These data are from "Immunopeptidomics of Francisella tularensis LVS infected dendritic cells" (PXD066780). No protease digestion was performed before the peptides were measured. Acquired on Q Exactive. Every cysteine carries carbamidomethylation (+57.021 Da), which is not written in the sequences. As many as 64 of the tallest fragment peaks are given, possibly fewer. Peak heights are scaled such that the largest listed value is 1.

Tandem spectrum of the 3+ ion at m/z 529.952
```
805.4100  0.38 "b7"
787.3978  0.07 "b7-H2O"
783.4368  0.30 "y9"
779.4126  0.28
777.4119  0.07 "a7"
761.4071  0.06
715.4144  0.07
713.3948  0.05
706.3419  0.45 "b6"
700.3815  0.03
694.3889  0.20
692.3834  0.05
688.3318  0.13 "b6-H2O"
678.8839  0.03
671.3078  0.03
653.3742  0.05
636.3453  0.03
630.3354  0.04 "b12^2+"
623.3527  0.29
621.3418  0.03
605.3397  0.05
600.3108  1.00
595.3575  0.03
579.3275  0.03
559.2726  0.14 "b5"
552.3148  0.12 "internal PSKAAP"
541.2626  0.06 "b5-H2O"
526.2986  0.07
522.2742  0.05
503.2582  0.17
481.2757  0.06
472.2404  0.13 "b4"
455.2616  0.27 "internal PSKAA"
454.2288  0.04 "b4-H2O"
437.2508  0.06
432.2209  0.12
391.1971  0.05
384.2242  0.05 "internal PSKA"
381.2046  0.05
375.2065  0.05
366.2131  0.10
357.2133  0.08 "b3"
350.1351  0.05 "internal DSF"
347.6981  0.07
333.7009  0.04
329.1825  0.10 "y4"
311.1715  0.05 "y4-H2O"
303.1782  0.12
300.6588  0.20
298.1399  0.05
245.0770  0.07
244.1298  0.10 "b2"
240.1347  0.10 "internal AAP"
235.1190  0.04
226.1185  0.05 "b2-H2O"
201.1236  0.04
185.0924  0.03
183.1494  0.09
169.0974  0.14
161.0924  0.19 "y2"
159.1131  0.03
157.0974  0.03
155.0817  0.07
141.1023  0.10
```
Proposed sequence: KDIDSFVPSKAAPAAA - 99%
PTMs: none | Chemical formula: C71H114N18O23 | Calculated mass: 1586.8304 Da | Intensity explained: 42% | Cleavages seen: 8 of 15 | Taxon: Mus musculus | Neutral mass: 1586.834 Da | Order taken from the database: K1-D2, P8-A12, P13-A14